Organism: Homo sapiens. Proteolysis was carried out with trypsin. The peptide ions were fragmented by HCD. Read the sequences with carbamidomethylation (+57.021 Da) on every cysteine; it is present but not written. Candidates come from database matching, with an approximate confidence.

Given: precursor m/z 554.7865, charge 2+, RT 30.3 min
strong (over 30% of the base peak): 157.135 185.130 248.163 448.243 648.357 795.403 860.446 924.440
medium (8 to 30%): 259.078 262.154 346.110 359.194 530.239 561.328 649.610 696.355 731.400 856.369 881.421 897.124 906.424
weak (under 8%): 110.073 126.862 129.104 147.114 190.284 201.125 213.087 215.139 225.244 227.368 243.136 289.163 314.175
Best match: ALEM(+15.99)SLAETK
Certainty: high, 99%
Molecular formula: C46H81N11O18S
Calculated mass: 1107.5482 Da
Precursor mass error: +9.3 ppm
Share of listed intensity explained: 79%
Organism: Homo sapiens
Measured neutral mass: 1107.558 Da
Order not fixed by the main ion series: A1-L2, A7-E8
Identified fragments: 129.104 is y1-H2O+, 147.114 is y1+, 157.135 is a2+, 185.130 is b2+, 201.125 is internal SL, 215.139 is internal LE-CO, 243.136 is internal LE, 248.163 is y2+, 314.175 is b3+, 359.194 is y3-H2O+, 448.243 is y4+, 561.328 is y5+, 648.357 is y6+, 731.400 is y7-CH4SO+, 795.403 is y7+, 860.446 is y8-CH4SO+, 906.424 is y8-H2O+, 924.440 is y8+